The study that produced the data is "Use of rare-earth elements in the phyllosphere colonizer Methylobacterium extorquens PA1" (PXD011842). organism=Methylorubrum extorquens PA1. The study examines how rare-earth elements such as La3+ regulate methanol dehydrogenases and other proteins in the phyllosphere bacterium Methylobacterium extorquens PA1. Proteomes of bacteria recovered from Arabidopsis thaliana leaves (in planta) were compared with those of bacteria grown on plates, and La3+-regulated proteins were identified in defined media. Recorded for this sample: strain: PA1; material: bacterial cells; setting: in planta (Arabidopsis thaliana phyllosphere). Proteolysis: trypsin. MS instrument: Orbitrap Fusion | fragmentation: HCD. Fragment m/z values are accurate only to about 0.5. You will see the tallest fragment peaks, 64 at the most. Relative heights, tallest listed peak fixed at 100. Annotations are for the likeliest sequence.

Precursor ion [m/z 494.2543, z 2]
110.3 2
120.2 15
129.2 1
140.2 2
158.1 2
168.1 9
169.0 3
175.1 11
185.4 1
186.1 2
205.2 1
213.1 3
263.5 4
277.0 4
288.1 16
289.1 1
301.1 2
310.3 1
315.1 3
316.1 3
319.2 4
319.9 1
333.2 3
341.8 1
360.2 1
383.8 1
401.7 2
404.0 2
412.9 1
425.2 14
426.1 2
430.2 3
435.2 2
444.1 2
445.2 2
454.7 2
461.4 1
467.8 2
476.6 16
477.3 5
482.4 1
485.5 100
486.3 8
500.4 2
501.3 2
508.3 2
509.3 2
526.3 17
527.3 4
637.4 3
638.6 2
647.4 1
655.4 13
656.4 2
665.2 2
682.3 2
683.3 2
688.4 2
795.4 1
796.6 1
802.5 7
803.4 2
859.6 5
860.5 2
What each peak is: 485.5: precursor-H2O^2 | 526.3: y4 | 288.1: y2 | 120.2: imm(F) | 425.2: y3 | 655.4: y5 | 175.1: y1 | 168.1: b2-H2O | 802.5: y6 | 859.6: y7 | 527.3: y4 13C | 315.1: b3-H2O | 333.2: b3 | 430.2: y7^2 | 637.4: y5-H2O | 656.4: y5 13C | 426.1: y3 13C | 186.1: b2 | 803.4: y6 13C | 683.3: b6-NH3 | 445.2: b4-NH3 | 444.1: b4-H2O | 860.5: y7 13C
Best match: QGFETHLR
Estimated probability: 99%
Calculated mass: 986.4934 Da; Cleavages seen: 7 of 7; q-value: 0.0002